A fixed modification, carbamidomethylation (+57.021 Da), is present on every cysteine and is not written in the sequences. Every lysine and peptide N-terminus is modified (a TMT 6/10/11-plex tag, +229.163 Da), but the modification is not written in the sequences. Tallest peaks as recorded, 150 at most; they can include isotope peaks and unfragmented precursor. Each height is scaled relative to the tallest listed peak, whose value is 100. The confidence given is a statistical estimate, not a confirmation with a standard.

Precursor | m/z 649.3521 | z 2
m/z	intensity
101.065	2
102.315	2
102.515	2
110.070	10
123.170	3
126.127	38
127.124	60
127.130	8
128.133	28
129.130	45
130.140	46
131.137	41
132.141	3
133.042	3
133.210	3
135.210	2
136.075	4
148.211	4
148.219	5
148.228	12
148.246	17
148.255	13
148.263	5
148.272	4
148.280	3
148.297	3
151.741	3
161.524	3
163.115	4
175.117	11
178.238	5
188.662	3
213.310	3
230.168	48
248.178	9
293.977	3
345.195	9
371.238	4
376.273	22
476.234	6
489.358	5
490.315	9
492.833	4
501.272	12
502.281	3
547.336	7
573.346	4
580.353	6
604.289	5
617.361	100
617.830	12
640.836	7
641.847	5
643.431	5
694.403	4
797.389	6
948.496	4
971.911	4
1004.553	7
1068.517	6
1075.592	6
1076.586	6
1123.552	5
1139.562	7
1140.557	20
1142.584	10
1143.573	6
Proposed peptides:
  DMQFGNK (confidence 0.90)
Chemical formula: C51[13C]8H94N12[15N]2O16S
Precursor error: -0.4 ppm
Cleavages seen: 6 of 6
Protein match: Decaprenyl diphosphate synthase subunit 2 (PDSS2, A0ABI7VVL9)
Residues: 180-186
Protein's organism: Felis catus
Neutral mass: 1296.690 Da
Fragment assignments:
  126.127 reporter
  127.124 reporter
  127.130 reporter
  128.133 reporter
  129.130 reporter
  130.140 reporter
  131.137 reporter
  132.141 reporter M+1
  230.168 tag ion
  345.195 b1
  376.273 y1
  476.234 b2
  490.315 y2
  547.336 y3
  604.289 b3
  640.836 precursor-17^2
  694.403 y4

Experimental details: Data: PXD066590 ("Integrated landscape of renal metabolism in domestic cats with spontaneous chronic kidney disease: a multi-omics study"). Species sampled: Felis catus. Conditions of this sample: material: kidney cortex. The proteins underwent trypsin digestion. Spectra from Orbitrap Fusion Lumos.